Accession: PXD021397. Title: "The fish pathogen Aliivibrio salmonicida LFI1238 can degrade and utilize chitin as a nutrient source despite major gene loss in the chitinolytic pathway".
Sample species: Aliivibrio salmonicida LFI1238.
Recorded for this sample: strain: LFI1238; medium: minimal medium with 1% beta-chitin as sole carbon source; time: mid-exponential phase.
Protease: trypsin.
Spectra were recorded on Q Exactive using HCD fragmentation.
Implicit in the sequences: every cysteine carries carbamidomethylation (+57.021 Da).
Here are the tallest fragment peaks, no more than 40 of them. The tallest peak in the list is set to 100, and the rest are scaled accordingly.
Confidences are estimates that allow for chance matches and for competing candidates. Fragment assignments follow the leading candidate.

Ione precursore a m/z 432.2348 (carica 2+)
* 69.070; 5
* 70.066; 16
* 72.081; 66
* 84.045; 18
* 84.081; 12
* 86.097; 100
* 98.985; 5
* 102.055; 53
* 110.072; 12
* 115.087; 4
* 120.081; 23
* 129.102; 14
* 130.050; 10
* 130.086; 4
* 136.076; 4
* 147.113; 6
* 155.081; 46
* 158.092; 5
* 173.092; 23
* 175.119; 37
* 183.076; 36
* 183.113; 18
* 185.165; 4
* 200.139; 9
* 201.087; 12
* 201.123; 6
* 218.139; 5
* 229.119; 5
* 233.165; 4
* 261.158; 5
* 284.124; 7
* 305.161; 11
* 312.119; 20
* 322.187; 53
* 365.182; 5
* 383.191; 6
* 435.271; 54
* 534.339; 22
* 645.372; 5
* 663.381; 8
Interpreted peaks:
- 175.119: y1+ +R
- 322.187: y2+ +F
- 435.271: y3+ +I
- 534.339: y4+ +V
- 663.381: y5+ +E
- 201.087: b2+ +EA
- 158.092: y1-NH3+
- 305.161: y2-NH3+
- 645.372: y5-H2O+
- 183.076: b2-H2O+
- 312.119: b3-H2O+
- 102.055: a1+
- 173.092: a2+
- 201.123: EV-CO internal
- 229.119: EV internal
- 233.165: IF-CO internal
- 261.158: IF internal
- 72.081: V immonium
- 84.045: E-H2O immonium
- 86.097: L/I immonium
- 120.081: F immonium
Plausible peptides:
* EAEVIFR 99%
PTMs: none | Formula: C39H62N10O12 | Precursor error: +0.2 ppm | Cleavages seen: 5 of 6 | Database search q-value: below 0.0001 | From protein: ATP phosphoribosyltransferase (hisG, B6EJ87) | Protein positions: 183-189 | Protein's organism: Aliivibrio salmonicida | Neutral mass: 862.455 Da | Order taken from the database: E1-A2